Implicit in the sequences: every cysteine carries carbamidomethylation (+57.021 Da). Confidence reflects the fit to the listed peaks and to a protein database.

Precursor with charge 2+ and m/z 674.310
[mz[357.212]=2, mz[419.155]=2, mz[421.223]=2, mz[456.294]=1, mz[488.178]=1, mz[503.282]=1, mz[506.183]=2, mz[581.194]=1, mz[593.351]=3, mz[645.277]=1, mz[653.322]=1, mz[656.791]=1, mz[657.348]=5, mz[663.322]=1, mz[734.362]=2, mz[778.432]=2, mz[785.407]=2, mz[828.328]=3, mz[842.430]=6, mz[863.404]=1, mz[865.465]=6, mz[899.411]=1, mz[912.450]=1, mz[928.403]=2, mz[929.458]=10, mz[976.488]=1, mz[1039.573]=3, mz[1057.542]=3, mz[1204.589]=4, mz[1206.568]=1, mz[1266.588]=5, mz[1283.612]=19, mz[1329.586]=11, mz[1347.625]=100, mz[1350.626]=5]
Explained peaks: 421.223 y3 +M[+15.9949]VR, 657.348 y5 +HV, 785.407 y6 +Q, 842.430 y7 +G, 929.458 y8 +S, 1204.589 y10 +FQ, 419.155 b3 +[+27.9949]-DFQ, 506.183 b4 +S, 828.328 b7 +GQH, 456.294 y4-CH4SO, 593.351 y5-CH4SO, 778.432 y7-CH4SO, 865.465 y8-CH4SO, 488.178 b4-H2O
Assignment: [+27.9949]-DFQSGQHVM[+15.9949]VR
Confidence in the match: 80%
Could also be: none

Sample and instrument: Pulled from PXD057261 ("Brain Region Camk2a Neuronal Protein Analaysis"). Sampled organism(s): Mus musculus. Brain tissue sonicated in urea/SDS lysis buffer, lipid and nucleic acid removal, pre-clearing, enrichment of azide-labelled proteins on DBCO agarose beads, digestion, desalting; nanoElute C18 25 cm, 32 min gradient, timsTOF Pro DDA-PASEF. Sample details: extract: BONCAT-labelled protein enrichment (DBCO beads). Proteins were proteolysed with trypsin. What were the spectra measured on? timsTOF Pro.